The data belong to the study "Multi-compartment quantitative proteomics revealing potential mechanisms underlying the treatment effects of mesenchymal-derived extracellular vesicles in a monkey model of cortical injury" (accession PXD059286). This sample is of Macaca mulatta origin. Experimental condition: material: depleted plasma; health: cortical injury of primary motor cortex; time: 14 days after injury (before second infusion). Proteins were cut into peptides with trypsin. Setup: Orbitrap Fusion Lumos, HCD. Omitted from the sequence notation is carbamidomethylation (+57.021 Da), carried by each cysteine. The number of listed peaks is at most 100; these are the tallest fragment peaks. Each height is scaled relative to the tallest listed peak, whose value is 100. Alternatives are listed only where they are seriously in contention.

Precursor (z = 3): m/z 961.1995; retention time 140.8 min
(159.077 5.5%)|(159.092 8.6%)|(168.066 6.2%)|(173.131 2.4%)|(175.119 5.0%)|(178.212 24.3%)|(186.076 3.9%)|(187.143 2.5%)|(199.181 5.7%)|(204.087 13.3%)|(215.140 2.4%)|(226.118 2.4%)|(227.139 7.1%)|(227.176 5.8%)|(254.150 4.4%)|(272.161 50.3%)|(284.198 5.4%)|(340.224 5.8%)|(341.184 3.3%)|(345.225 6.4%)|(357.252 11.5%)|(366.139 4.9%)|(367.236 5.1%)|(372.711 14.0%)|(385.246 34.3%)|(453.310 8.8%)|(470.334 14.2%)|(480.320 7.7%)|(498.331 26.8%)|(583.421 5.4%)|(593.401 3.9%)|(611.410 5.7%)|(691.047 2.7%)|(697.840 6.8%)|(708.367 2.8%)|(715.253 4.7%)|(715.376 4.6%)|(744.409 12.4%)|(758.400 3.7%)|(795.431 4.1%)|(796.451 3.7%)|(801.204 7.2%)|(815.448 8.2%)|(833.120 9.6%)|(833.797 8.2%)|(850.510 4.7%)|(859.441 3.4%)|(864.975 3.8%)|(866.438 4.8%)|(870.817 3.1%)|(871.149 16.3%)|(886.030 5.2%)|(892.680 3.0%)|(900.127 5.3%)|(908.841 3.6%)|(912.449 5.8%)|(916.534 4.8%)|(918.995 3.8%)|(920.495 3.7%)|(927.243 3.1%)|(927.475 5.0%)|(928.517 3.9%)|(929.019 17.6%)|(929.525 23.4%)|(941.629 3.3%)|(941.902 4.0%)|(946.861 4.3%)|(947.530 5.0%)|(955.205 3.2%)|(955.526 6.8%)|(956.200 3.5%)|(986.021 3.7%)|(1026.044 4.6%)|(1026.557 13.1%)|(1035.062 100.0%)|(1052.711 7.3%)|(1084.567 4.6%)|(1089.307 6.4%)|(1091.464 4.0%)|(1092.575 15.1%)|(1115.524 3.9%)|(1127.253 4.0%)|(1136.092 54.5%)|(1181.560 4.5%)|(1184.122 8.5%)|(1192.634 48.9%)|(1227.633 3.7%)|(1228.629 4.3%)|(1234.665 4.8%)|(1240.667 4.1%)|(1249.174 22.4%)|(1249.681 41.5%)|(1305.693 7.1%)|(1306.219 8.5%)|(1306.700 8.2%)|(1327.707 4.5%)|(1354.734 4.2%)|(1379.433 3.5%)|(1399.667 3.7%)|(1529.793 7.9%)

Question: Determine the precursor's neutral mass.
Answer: The expression (m/z − 1.00728) × 3 evaluates to 2880.577 Da.

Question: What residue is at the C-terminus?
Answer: Arginine (R)

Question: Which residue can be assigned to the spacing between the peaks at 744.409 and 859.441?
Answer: Between the peaks lies a gap of 115.032, matching aspartate (D), for which the residue mass is 115.027.

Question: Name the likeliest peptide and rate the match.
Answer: TGLLLLSDPDKVTIGLLSWDGRGEGLR
Est. probability: 99%
Also possible: none

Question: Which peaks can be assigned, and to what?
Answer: [(175.12, "y1"), (345.23, "y3"), (744.41, "y7"), (372.71, "y7^2"), (859.44, "y8"), (708.37, "y13^2"), (815.45, "y15^2"), (864.98, "y16^2"), (929.02, "y17^2"), (1035.06, "y19^2"), (1092.58, "y20^2"), (1136.09, "y21^2"), (1192.63, "y22^2"), (1249.17, "y23^2"), (870.82, "y24^3"), (159.08, "b2"), (272.16, "b3"), (385.25, "b4"), (498.33, "b5"), (611.41, "b6"), (1115.52, "y10-NH3"), (1227.63, "y11-H2O"), (1026.56, "y19-NH3^2"), (1184.12, "y22-NH3^2"), (1240.67, "y23-NH3^2"), (254.15, "b3-H2O"), (367.24, "b4-H2O"), (480.32, "b5-H2O"), (593.40, "b6-H2O"), (357.25, "a4"), (470.33, "a5"), (583.42, "a6"), (955.21, "precursor-H2O^3"), (955.53, "precursor-NH3^3"), (187.14, "TI-CO internal"), (199.18, "LL-CO internal"), (215.14, "TI internal"), (227.18, "LL internal"), (284.20, "GLL internal"), (341.18, "PDK internal"), (159.09, "immonium W"), (929.53, "y17^2 iso1"), (1228.63, "y11-H2O iso1"), (1249.68, "y23^2 iso1")]